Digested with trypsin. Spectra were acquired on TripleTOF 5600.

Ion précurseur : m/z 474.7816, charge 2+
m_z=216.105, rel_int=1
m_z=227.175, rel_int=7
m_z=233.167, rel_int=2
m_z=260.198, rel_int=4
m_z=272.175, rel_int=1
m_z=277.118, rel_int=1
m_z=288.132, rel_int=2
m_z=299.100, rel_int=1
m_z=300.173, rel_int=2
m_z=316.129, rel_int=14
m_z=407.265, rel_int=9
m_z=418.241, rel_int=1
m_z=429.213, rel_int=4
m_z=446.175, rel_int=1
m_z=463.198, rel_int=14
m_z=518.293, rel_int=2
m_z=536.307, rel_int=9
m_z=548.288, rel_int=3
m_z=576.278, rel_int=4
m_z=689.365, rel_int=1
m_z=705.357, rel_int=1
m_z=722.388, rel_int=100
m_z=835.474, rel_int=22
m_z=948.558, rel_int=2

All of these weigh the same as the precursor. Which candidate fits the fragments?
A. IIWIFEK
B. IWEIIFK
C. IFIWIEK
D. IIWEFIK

D = IIWEFIK.

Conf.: 99%
Fragment assignments: 227.175 [b2], 260.198 [y2], 272.175 [int(IW-CO)], 277.118 [int(EF)], 300.173 [int(IW)], 316.129 [int(WE)], 407.265 [y3], 418.241 [y6 2+], 429.213 [int(IWE)], 463.198 [int(WEF)], 518.293 [y4-H2O], 536.307 [y4], 576.278 [int(IWEF)], 689.365 [b5], 705.357 [y5-NH3], 722.388 [y5], 835.474 [y6], 948.558 [parent]